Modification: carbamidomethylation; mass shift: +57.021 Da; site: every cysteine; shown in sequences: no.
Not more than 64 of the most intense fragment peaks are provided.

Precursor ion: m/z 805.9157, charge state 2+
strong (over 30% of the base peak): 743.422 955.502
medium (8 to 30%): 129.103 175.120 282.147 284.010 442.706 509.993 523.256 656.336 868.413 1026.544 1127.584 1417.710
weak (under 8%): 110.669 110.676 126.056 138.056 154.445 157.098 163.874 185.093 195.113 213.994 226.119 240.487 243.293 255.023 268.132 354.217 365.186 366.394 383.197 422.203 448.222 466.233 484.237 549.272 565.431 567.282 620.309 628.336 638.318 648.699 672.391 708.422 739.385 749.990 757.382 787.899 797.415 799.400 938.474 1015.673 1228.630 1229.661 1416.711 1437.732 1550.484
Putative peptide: PPSTTTAPDASGPQKR
How sure: confident
Lower-ranked matches: none
PTMs: none
Calculated mass: 1609.8060 Da
Error: +6.7 ppm
From protein: Peroxisomal biogenesis factor 19 (PEX19, P40855)
Species: Homo sapiens
Observed mass: 1609.817 Da
Residues the ladder does not order: P8-D9, S11-K15
What each peak is: int. PS-CO at 157.098, y1 at 175.120, int. PS at 185.093, b2 at 195.113, int. PQ at 226.119, b3 at 282.147, int. PQK at 354.217, b4-H2O at 365.186, b4 at 383.197, b5-H2O at 466.233, b5 at 484.237, b6-H2O at 567.282, a7 at 628.336, b7-H2O at 638.318, b7 at 656.336, y6 at 672.391, y7 at 743.422, y15++ at 757.382, precursor-NH3++ at 797.415, b9 at 868.413, y9-NH3 at 938.474, y9 at 955.502, y10 at 1026.544, y11 at 1127.584, y12 at 1228.630, y14 at 1416.711

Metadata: The sample was taken from Homo sapiens. Precursors were fragmented using HCD.